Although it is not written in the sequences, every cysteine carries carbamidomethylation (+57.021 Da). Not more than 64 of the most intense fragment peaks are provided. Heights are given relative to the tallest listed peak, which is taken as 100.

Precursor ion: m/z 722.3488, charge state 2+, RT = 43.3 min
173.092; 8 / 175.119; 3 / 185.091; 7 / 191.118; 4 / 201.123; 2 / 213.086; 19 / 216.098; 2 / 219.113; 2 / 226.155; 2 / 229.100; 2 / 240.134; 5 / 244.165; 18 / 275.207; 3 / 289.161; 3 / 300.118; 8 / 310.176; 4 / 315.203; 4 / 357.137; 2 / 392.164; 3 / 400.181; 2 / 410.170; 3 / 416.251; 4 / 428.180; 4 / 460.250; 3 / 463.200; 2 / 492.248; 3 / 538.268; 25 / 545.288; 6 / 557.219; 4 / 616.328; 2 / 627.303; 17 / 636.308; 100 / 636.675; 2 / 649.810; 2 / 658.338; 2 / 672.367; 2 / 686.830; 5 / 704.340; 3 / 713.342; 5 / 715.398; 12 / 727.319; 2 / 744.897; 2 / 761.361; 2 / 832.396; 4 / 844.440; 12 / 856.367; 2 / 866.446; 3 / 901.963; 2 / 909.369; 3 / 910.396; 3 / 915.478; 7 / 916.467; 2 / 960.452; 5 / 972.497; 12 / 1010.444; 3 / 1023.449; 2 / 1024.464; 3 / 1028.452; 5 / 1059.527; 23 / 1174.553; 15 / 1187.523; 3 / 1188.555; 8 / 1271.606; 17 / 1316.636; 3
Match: ATPDSGAEGIETAPK 0.99
Theoretical neutral mass: 1442.6889 Da; Matched intensity: 71%; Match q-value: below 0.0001; Neutral mass: 1442.683 Da; Residues whose order the peaks leave open: G9-I10, P14-K15
Fragment ions: 173.092 is b2 | 185.091 is PD-CO internal | 213.086 is PD internal | 216.098 is SGA internal | 226.155 is y2-H2O | 244.165 is y2 | 300.118 is PDS internal | 315.203 is y3 | 357.137 is PDSG internal | 416.251 is y4 | 428.180 is PDSGA internal | 545.288 is y5 | 557.219 is PDSGAE internal | 627.303 is y13-H2O++ | 636.308 is y13++ | 686.830 is y14++ | 713.342 is precursor-H2O++ | 715.398 is y7 | 844.440 is y8 | 915.478 is y9 | 972.497 is y10 | 1010.444 is b11-H2O | 1028.452 is b11 | 1059.527 is y11 | 1174.553 is y12 | 1271.606 is y13
Likely interfering peptide: KQEVQAWDGEVR/2 at m/z 722.86, with 175.119 is y1 | 460.250 is y4 | 761.361 is y6 | 832.396 is y7 | 960.452 is y8 | 1188.555 is y10

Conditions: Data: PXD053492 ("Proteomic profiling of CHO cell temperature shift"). Source species: Cricetulus griseus. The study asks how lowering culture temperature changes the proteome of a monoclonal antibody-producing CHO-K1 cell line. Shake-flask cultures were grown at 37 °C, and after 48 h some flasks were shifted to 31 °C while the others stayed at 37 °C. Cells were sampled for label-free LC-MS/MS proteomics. Sample conditions: strain: CHO-K1 (monoclonal antibody producing); material: cells; medium: SFM-II; treatment: 37 °C (no shift). Protein cleavage by trypsin. Fragment spectra were generated by HCD and measured on Orbitrap Eclipse.